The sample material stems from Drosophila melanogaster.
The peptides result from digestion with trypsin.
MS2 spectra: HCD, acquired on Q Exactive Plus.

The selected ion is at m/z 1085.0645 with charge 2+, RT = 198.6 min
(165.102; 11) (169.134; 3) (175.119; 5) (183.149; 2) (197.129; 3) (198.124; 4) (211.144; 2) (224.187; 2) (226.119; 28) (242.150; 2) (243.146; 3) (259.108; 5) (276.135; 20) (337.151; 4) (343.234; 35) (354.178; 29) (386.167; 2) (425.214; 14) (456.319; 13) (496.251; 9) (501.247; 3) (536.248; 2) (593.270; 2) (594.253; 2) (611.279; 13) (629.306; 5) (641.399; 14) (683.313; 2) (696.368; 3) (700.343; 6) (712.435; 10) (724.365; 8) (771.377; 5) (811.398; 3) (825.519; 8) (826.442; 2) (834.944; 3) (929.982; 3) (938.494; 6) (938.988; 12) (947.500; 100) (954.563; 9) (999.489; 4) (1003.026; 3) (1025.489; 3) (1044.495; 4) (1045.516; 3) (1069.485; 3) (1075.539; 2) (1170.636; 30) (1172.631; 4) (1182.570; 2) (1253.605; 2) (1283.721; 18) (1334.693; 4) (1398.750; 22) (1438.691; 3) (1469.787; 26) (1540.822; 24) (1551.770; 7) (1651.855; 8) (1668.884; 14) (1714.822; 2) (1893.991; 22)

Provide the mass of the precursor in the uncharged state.
The calculation (m/z − 1.00728) × 2 returns 2168.114 Da.

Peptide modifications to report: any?
No, none to report.

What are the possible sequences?
FQPQQAADLSEELAGQLPVK
Probability correct: 99%
Other possibilities: none

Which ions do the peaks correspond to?
internal-PV-CO at 169.134 | internal-LP-CO at 183.149 | internal-PV at 197.129 | internal-QP-CO at 198.124 | internal-LP at 211.144 | internal-QP at 226.119 | internal-QL at 242.150 | b2-NH3 at 259.108 | b2 at 276.135 | y3 at 343.234 | internal-QPQ at 354.178 | internal-QAAD at 386.167 | internal-PQQA at 425.214 | y4 at 456.319 | internal-PQQAA at 496.251 | b4 at 501.247 | internal-PQQAAD at 611.279 | b5 at 629.306 | y6 at 641.399 | b6-NH3 at 683.313 | b6 at 700.343 | y7 at 712.435 | b7 at 771.377 | y8 at 825.519 | y16++ at 834.944 | y18-H2O++ at 938.494 | y18-NH3++ at 938.988 | y18++ at 947.500 | y9 at 954.563 | b9 at 999.489 | y11 at 1170.636 | y12 at 1283.721 | y13 at 1398.750 | y14 at 1469.787 | y15 at 1540.822 | y16-NH3 at 1651.855 | y16 at 1668.884 | y18 at 1893.991